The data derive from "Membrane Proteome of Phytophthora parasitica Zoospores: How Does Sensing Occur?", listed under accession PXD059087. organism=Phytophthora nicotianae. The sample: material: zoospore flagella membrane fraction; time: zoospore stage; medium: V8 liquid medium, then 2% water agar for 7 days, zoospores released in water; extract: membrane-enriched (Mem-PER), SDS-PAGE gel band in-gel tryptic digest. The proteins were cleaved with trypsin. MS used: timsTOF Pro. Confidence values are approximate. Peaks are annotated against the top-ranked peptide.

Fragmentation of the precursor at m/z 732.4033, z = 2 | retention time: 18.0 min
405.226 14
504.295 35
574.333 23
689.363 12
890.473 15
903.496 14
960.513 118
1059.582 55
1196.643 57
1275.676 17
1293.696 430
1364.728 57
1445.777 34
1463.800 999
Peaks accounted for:
574.333,y5
689.363,y6
903.496,y8
960.513,y9
1059.582,y10
1196.643,y11
1293.696,y12
1364.728,y13
405.226,b4
504.295,b5
890.473,b9
1275.676,y12-H2O
1463.800,p
Suggested sequence: VAPHVGTIDSALQR (confidence 0.99)
Modified residues: none
Chemical formula: C63H106N20O20
Error: +1.9 ppm
Share of listed intensity explained: 98%
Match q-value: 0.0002
Organism: Phytophthora nicotianae
Measured neutral mass: 1462.792 Da
Cleavage: one end was not made by the enzyme